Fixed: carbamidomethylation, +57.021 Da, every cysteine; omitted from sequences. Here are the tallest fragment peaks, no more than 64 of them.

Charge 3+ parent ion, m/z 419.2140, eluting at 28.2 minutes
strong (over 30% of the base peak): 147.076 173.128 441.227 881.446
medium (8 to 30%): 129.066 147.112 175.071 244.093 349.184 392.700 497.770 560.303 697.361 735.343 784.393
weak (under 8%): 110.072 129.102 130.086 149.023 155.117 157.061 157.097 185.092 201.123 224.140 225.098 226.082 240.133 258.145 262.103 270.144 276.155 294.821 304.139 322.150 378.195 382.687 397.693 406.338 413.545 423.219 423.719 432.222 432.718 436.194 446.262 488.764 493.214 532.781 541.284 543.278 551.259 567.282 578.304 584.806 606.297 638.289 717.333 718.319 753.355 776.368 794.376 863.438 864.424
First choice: SSSLPSHNGLEK
Conf.: 99%
PTMs: none
Protein match: Beta-taxilin (TXLNB, Q8N3L3)
Protein positions: 21-32
Measured neutral mass: 1254.620 Da
Peak assignments: imm H 110.072, y(1)-H2O 129.102, y(1)-NH3 130.086, a(2) 147.076, y(1) 147.112, b(2)-H2O 157.061, internal PS-CO 157.097, internal SL-CO 173.128, b(2) 175.071, internal PS 185.092, internal SL 201.123, internal SH 225.098, b(3)-H2O 244.093, y(2)-H2O 258.145, b(3) 262.103, y(2) 276.155, internal PSH-H2O 304.139, internal PSH 322.150, y(6)++ 349.184, y(7)++ 392.700, y(8)-H2O++ 432.222, internal PSHN 436.194, y(8)++ 441.227, y(4) 446.262, y(9)-H2O++ 488.764, internal PSHNG 493.214, y(9)++ 497.770, y(10)++ 541.284, y(5)-NH3 543.278, y(5) 560.303, y(11)++ 584.806, internal PSHNGL 606.297, y(6) 697.361, y(7) 784.393, y(8)-H2O 863.438, y(8)-NH3 864.424, y(8) 881.446

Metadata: Sample origin: Homo sapiens. Fragmentation: HCD.